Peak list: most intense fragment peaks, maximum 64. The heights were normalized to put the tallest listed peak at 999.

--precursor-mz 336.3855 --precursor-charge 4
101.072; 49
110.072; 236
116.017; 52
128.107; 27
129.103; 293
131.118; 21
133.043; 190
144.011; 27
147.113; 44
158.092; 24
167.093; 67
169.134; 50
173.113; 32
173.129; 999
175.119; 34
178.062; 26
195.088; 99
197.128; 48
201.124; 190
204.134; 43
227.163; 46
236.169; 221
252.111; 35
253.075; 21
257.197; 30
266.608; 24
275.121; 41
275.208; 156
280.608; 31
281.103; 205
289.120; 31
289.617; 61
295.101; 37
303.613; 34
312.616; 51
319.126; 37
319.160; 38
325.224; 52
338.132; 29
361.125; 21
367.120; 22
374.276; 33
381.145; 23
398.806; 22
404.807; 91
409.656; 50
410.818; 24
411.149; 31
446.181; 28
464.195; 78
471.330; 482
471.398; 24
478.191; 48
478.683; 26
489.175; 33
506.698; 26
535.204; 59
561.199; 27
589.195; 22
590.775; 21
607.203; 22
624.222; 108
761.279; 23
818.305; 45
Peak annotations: 175.119: y(1), 464.195: y(3), 624.222: y(4), 312.616: y(4)++, 761.279: y(5), 381.145: y(5)++, 818.305: y(6), 409.656: y(6)++, 478.191: y(7)++, 319.126: y(7)+++, 506.698: y(8)++, 338.132: y(8)+++, 535.204: y(9)++, 158.092: y(1)-NH3, 446.181: y(3)-H2O, 607.203: y(4)-NH3, 303.613: y(4)-H2O++, 110.072: H immonium, 133.043: C(cam) immonium
Plausible peptides:
#1 LC[+57.0215]GGHGHC[+57.0215]EC[+57.0215]R - confident, 99%
Calculated mass: 1341.5125 Da
Backbone bonds with an ion: 8 of 10
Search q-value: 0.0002

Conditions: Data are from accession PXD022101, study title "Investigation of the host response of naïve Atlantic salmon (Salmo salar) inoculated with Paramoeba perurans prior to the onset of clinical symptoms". The sample under study is from Salmo salar. Naive Atlantic salmon were challenged with the amoeba Paramoeba perurans, the cause of amoebic gill disease, and gill and serum were sampled from unchallenged controls and at 2, 3, 4, 7, 9, 11 and 14 days post-inoculation (four fish per timepoint). Label-free proteomics compared each timepoint with naive controls to characterise the early host immune response. This deposit holds serum runs only. Sample details: material: blood serum. Enzymatic digestion was performed using trypsin. Instrument and fragmentation method: Q Exactive, HCD.